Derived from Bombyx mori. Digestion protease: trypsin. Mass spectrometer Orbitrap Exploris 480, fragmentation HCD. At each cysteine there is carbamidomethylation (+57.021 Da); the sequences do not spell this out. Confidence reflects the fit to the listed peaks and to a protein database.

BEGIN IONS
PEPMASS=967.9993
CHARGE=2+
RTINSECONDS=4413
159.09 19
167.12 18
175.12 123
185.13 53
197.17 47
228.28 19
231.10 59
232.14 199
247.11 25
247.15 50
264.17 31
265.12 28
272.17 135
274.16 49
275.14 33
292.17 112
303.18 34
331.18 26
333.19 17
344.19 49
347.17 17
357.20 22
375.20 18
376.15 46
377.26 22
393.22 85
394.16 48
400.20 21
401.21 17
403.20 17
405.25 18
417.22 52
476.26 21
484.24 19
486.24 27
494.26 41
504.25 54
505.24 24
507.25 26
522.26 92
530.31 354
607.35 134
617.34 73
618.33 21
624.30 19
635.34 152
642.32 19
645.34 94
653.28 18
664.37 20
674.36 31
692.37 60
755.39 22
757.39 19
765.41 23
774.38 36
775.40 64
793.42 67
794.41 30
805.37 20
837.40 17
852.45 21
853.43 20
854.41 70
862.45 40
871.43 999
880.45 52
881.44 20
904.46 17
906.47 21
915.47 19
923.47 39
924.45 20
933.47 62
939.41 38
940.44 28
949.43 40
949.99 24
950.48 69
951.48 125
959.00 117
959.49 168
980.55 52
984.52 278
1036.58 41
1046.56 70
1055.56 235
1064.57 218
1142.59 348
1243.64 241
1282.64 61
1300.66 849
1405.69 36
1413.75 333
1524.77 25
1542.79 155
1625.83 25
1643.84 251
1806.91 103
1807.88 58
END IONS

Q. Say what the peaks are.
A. 175.12 y1, 303.18 y2, 417.22 y3, 530.31 y4, 645.34 y5, 774.38 y6, 871.43 y7, 984.52 y8, 1055.56 y9, 1142.59 y10, 1243.64 y11, 1300.66 y12, 1413.75 y13, 1542.79 y14, 1643.84 y15, 1806.91 y16, 292.17 b2, 393.22 b3, 522.26 b4, 635.34 b5, 692.37 b6, 793.42 b7, 880.45 b8, 951.48 b9, 1064.57 b10, 1405.69 b13, 400.20 y3-NH3, 853.43 y7-H2O, 854.41 y7-NH3, 1282.64 y12-H2O, 642.32 y12-NH3^2, 1524.77 y14-H2O, 1625.83 y15-H2O, 274.16 b2-H2O, 275.14 b2-NH3, 375.20 b3-H2O, 504.25 b4-H2O, 617.34 b5-H2O, 674.36 b6-H2O, 775.40 b7-H2O, 933.47 b9-H2O, 1046.56 b10-H2O, 264.17 a2, 607.35 a5, 1036.58 a10, 959.00 precursor-H2O^2, 959.49 precursor-NH3^2, 185.13 int AL, 231.10 int TE, 247.11 int YT-H2O, 265.12 int YT, 344.19 int TEL, 394.16 int YTE, 507.25 int YTEL

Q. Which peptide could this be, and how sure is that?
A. KYTELGTSALPEDLNQR [0.99]

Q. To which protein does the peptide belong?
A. Angiotensin-converting enzyme (B9X255), residues 109 to 125.

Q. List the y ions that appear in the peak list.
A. y1, y2, y3, y4, y5, y6, y7, y8, y9, y10, y11, y12, y13, y14, y15 and y16.

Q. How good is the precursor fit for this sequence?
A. The m/z calculates to 967.9945, so the error is +4.9 ppm.